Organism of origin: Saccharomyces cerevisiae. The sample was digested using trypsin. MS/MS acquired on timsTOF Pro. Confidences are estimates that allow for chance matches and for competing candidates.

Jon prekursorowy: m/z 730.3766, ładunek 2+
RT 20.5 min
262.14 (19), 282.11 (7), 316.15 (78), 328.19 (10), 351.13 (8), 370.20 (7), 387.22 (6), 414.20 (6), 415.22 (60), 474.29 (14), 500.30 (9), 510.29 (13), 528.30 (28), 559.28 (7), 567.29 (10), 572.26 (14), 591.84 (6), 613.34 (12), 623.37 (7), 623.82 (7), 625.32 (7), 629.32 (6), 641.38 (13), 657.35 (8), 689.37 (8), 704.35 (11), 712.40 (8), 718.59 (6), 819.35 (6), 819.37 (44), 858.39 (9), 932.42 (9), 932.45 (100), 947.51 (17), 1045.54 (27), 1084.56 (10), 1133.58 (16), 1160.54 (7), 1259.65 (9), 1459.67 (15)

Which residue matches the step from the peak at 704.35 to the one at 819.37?
The observed gap, 115.02, agrees with the residue mass of aspartate (D), 115.03.

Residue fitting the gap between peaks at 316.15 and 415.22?
Gap 99.07: valine (V), residue mass 99.07.

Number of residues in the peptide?
Peptide length = 13 residues.

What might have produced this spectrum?
#1 SIDVILDDDLVDK: 0.99

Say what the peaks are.
y2+	262.14
b3+	316.15
int. IDV	328.19
a4+	387.22
b4+	415.22
y4+	474.29
a5+	500.30
b5-H2O+	510.29
b5+	528.30
b6-H2O+	623.37
b6+	641.38
y6+	704.35
y7+	819.37
y8+	932.45
y9+	1045.54
y11+	1259.65

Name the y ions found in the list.
y2, y4, y6, y7, y8, y9 and y11.

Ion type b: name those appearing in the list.
b3, b4, b5 and b6.

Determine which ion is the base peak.
You are looking at y8+ at m/z 932.45, which corresponds to the last 8 residues (LDDDLVDK), charge 1+.

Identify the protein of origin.
DNA replication licensing factor MCM3 (MCM3, P24279), residues 273 to 285.